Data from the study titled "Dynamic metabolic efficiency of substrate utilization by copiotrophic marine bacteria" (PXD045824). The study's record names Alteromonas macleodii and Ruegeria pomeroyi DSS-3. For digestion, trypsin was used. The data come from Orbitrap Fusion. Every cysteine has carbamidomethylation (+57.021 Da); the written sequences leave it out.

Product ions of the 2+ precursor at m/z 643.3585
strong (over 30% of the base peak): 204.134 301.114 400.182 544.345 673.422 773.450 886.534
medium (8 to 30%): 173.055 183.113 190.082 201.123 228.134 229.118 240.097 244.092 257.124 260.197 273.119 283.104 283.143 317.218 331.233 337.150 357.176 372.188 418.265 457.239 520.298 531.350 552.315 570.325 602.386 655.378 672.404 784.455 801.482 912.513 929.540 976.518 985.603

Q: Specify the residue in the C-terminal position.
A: It is lysine (K).

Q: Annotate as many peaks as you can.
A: [(204.13, "y2"), (317.22, "y3"), (544.35, "y6"), (672.40, "y7"), (773.45, "y8"), (886.53, "y9"), (985.60, "y10"), (173.06, "b2"), (301.11, "b3"), (400.18, "b4"), (655.38, "y7-NH3"), (283.10, "b3-H2O"), (273.12, "a3"), (372.19, "a4"), (228.13, "internal QV"), (244.09, "internal DQ")]

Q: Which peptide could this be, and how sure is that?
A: {"GDQVITQGGLIGK": 0.99}

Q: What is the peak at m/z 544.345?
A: The ion observed at m/z 544.345 is y6. It represents the last 6 residues (GGLIGK), charge 1+.

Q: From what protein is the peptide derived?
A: Sec translocon accessory complex subunit YajC (yajC, Q5LR10, Ruegeria pomeroyi), residues 71 to 83.

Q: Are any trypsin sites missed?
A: Zero missed sites.